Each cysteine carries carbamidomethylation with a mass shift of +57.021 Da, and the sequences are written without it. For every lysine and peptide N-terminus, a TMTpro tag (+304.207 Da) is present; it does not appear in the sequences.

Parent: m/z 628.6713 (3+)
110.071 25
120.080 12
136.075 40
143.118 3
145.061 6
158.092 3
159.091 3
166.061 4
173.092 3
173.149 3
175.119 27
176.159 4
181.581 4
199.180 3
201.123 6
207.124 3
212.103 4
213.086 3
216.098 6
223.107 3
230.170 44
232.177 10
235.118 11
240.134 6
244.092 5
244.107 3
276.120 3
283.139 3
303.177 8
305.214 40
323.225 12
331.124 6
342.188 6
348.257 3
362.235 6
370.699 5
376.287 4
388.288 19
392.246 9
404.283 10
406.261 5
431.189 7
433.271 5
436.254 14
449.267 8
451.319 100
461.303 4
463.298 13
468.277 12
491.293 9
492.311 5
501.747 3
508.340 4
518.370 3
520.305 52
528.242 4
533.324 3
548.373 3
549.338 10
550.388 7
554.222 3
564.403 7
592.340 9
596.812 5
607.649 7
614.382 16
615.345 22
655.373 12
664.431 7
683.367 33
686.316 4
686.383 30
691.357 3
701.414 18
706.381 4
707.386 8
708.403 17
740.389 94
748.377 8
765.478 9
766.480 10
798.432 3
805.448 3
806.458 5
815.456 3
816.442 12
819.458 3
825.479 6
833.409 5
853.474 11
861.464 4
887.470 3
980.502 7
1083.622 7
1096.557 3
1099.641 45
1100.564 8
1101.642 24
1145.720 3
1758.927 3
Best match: GSAYGLSGADSYK
Confidence: 99%
Mods: only the fixed ones; Formula: C71[13C]14H132N16[15N]4O27; Calculated mass: 1882.9922 Da; Error: -0.1 ppm; Share of listed intensity explained: 42%; Bonds covered: 11 of 12; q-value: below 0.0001; From protein: RNA-binding protein 5 (Rbm5, Q91YE7); Protein positions: 788-800; Protein's organism: Mus musculus; Precursor neutral mass: 1882.992 Da; Order not shown by the fragments: S7-G8
Fragment assignments:
- y1, 451.32
- b5, 740.39
- b3, 520.31
- whole tag, 305.21
- immonium Y, 136.08
- b4, 683.37
- y3, 701.41
- y2, 614.38
- a4, 655.37
- y4, 816.44
- b6, 853.47
- b2, 449.27
- a6, 825.48
- SGAD internal, 331.12
- b1, 362.24
- SGA internal, 216.10
- GAD internal, 244.09
- a3, 492.31
- y4-H2O, 798.43
- y5, 887.47

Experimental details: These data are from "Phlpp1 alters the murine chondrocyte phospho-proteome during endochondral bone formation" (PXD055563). The sample comes from Mus musculus. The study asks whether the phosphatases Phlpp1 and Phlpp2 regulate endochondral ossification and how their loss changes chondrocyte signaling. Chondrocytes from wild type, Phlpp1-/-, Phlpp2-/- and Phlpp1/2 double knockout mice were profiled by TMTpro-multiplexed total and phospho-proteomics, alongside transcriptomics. Conditions of this sample: material: chondrocytes; extract: total protein (unenriched); fraction: 06. The protein sample was treated with trypsin for digestion. Instrument = Orbitrap Fusion Lumos.